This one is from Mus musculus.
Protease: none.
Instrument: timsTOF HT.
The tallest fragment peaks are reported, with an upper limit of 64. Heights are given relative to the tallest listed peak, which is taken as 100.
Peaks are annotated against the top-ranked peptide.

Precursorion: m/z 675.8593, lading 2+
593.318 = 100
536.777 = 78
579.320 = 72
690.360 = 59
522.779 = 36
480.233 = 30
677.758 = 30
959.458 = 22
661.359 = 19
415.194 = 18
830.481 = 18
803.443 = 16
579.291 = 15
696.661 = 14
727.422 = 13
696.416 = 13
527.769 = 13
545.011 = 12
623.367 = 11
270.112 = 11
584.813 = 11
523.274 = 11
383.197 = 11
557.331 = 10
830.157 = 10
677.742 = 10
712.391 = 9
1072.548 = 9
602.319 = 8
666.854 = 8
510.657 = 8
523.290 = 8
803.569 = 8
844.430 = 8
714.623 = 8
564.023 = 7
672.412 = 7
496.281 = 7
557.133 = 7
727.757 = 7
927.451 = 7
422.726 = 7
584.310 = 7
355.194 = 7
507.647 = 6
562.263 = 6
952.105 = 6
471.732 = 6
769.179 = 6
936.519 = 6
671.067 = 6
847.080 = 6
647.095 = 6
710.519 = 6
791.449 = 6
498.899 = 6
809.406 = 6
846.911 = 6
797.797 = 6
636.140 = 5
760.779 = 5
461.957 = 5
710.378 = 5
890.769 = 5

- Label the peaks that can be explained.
  593.318	b10^2+
536.777	b9^2+
690.360	b5
480.233	b8^2+
959.458	b8
661.359	y6
415.194	b3
527.769	b9-H2O^2+
1072.548	b9
666.854	prec-H2O^2+
844.430	b7
496.281	internal PGDLI
422.726	b7^2+
584.310	b10-H2O^2+
562.263	b4
936.519	y8

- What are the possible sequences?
  1. [Acetyl]-TRDFKPGDLIF	near certain

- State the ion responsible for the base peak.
  It is b10^2+ at m/z 593.318: the first 10 residues (TRDFKPGDLI), charge 2+.

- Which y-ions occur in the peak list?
  y6 and y8.